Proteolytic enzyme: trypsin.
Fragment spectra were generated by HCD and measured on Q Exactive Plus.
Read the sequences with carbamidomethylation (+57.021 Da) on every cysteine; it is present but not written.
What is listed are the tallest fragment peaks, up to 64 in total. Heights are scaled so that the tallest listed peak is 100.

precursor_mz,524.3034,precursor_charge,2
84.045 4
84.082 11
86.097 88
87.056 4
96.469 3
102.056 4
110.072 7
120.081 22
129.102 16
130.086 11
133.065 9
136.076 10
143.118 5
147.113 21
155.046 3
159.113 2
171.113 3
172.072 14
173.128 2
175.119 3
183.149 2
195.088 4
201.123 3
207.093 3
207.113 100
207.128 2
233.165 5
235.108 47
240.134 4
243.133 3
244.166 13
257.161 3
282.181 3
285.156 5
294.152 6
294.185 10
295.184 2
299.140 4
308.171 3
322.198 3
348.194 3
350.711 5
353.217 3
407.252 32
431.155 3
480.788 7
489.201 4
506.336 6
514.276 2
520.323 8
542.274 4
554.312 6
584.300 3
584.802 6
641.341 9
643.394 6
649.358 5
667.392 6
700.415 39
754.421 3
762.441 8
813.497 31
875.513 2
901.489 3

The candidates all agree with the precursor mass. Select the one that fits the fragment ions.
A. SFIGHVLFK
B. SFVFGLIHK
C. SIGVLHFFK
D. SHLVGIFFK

A, sequence SFIGHVLFK. Matched b and y ions by option: 16 for A, 6 for B, 6 for C and 5 for D.

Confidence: 99%
Interpreted peaks: 84.082 imm. K-NH3, 86.097 imm. L/I, 110.072 imm. H, 120.081 imm. F, 129.102 y1-H2O, 130.086 y1-NH3, 143.118 int. IG-CO, 147.113 y1, 171.113 int. IG, 195.088 int. GH, 207.113 a2, 235.108 b2, 294.185 y2, 308.171 int. IGH, 322.198 y5^2, 348.194 b3, 350.711 y6^2, 407.252 y7^2, 480.788 y8^2, 506.336 y4, 514.276 a5, 542.274 b5, 641.341 b6, 643.394 y5, 700.415 y6, 754.421 b7, 813.497 y7, 901.489 b8